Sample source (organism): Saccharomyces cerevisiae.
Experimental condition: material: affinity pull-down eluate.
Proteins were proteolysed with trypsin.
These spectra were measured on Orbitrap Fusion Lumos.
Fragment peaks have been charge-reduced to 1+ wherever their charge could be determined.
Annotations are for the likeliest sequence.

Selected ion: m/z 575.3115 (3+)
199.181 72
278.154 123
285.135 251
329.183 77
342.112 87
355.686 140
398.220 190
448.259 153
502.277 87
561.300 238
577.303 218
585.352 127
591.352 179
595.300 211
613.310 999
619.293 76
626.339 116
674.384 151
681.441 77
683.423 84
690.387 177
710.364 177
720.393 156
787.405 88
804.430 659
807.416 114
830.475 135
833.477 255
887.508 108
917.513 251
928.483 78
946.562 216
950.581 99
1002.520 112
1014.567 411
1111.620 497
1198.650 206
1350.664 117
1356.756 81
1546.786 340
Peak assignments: y2 278.154 | b2 285.135 | int(LSQ) 329.183 | b6^2+ 355.686 | b3 398.220 | y4 448.259 | y5 577.303 | b5-H2O 595.300 | b5 613.310 | y6 690.387 | b6 710.364 | y7-NH3 787.405 | y7 804.430 | b7 807.416 | y8 917.513 | y9 1014.567 | y10 1111.620
Suggested sequence: FHLSQPPLNIEGIMK
Assignment confidence: 0.99
Error: -0.0 ppm; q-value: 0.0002; Taxon: Saccharomyces cerevisiae; Order taken from the database: F1-H2, S4-Q5, G12-I13, M14-K15